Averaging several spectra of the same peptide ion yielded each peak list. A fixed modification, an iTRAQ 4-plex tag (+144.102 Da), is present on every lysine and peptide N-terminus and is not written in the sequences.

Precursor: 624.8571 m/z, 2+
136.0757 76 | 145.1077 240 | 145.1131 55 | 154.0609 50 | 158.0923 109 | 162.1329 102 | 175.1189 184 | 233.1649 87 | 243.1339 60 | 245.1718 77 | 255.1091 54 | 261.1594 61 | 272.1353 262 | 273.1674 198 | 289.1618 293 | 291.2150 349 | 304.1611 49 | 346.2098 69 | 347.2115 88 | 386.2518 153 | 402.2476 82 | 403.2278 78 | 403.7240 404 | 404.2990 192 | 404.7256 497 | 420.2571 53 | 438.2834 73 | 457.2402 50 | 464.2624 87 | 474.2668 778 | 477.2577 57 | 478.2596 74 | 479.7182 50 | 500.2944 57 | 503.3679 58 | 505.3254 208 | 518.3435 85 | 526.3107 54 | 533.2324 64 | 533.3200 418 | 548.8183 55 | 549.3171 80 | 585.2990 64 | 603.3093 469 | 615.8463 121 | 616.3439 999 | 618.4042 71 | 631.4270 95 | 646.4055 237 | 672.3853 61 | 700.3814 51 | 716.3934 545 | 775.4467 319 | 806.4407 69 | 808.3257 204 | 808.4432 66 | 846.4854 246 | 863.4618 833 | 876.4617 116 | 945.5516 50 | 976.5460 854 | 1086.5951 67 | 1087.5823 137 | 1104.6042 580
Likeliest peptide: QLFLEAVER
Posterior probability: 0.99
Modifications: only the fixed ones
Calculated monoisotopic mass: 1247.6996 Da
Intensity explained: 61%
Backbone bonds with an ion: 8 of 8
Peak labels:
175.1189  y1
304.1611  y2
403.2278  y3
474.2668  y4
603.3093  y5
716.3934  y6
863.4618  y7
976.5460  y8
273.1674  b1
386.2518  b2
533.3200  b3
646.4055  b4
775.4467  b5
846.4854  b6
945.5516  b7
158.0923  y1-NH3
457.2402  y4-NH3
585.2990  y5-H2O
245.1718  a1
505.3254  a3
618.4042  a4
615.8463  p-H2O++
616.3439  p-NH3++
233.1649  int LF-CO
243.1339  int LE
261.1594  int LF
145.1077  cleaved tag

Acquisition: The sample was obtained from Plasmodium falciparum. The method of fragmentation was HCD.